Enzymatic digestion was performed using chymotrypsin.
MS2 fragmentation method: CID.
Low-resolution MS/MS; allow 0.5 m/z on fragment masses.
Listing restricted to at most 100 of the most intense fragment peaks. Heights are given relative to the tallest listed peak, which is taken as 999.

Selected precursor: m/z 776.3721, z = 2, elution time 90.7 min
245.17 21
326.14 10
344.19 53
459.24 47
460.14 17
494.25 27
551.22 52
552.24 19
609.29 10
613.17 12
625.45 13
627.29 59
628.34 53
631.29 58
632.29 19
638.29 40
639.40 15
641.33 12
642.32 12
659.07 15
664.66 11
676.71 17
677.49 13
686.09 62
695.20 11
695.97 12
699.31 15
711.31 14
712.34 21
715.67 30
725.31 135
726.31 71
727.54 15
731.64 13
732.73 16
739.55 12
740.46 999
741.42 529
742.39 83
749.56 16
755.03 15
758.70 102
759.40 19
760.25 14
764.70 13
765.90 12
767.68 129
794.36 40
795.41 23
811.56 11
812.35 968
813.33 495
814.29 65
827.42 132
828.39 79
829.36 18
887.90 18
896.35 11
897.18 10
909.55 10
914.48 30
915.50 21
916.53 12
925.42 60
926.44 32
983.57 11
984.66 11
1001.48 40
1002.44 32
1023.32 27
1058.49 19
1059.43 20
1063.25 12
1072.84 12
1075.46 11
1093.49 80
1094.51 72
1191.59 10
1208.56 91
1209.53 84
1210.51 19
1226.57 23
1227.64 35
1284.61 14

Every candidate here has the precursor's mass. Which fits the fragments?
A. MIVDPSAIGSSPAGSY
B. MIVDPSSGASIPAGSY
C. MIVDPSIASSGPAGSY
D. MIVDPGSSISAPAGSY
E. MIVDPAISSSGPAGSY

Answer: E
b and y ions matched to peaks: 12 for A, 10 for B, 16 for C, 10 for D and 19 for E.

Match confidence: confident, 99%
Assigned peaks: 245.17 (b2), 344.19 (b3), 459.24 (b4), 460.14 (b4 isotope), 494.25 (y5), 551.22 (y6), 552.24 (y6 isotope), 627.29 (b6), 638.29 (y7), 639.40 (y7 isotope), 712.34 (a7), 725.31 (y8), 726.31 (y8 isotope), 740.46 (b7), 741.42 (b7 isotope), 767.68 (precursor-18^2), 794.36 (y9-18), 795.41 (y9-18 isotope), 812.35 (y9), 813.33 (y9 isotope), 827.42 (b8), 828.39 (b8 isotope), 914.48 (b9), 915.50 (b9 isotope), 925.42 (y10), 926.44 (y10 isotope), 1001.48 (b10), 1002.44 (b10 isotope), 1093.49 (y12), 1208.56 (y13), 1209.53 (y13 isotope), 1226.57 (b13)